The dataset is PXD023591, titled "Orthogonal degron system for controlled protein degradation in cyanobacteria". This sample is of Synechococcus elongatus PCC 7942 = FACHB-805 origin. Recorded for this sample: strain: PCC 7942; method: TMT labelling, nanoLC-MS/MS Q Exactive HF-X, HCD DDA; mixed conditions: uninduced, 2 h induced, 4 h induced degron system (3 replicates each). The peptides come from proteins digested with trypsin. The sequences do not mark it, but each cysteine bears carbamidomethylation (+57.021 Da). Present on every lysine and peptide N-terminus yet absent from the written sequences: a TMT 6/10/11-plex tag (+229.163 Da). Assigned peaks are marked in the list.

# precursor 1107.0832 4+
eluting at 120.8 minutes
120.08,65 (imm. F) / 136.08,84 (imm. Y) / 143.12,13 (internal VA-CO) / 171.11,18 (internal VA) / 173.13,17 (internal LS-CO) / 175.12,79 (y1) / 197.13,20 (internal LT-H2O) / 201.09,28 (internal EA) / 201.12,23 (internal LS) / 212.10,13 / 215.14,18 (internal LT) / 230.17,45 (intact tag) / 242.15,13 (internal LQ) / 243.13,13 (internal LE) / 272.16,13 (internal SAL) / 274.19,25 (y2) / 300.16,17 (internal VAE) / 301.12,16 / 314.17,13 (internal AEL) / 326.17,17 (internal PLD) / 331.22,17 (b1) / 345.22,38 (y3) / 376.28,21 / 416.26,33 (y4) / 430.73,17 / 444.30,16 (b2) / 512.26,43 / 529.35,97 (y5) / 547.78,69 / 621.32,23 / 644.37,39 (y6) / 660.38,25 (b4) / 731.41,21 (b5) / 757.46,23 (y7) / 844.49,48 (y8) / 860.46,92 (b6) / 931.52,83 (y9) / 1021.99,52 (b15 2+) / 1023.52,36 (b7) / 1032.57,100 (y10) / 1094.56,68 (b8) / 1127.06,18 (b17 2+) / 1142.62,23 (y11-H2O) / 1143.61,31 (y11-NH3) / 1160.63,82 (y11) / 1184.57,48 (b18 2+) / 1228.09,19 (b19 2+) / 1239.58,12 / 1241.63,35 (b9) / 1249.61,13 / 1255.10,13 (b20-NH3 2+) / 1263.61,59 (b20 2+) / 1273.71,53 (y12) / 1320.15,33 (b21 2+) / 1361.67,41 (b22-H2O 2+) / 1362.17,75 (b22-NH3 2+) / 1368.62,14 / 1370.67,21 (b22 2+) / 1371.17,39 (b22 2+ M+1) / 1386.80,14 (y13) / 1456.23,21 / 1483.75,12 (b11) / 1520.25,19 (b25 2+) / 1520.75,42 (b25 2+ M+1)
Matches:
#1 TLSEAEYAFLEQCDRPLDSALTVAELLQTSSLDLAAVR (fairly high, 90%)
Mods: only the fixed ones
Elemental formula: C190[13C]4H315N48[15N]O66S
Calculated monoisotopic mass: 4424.2624 Da
Precursor error: +9.3 ppm
Explained intensity: 88%
Backbone bonds with an ion: 29 of 37
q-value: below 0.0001
Neutral mass: 4424.304 Da
Residues the ladder does not order: S3-E4, L10-E11, Q12-R15, P16-L17, V23-E25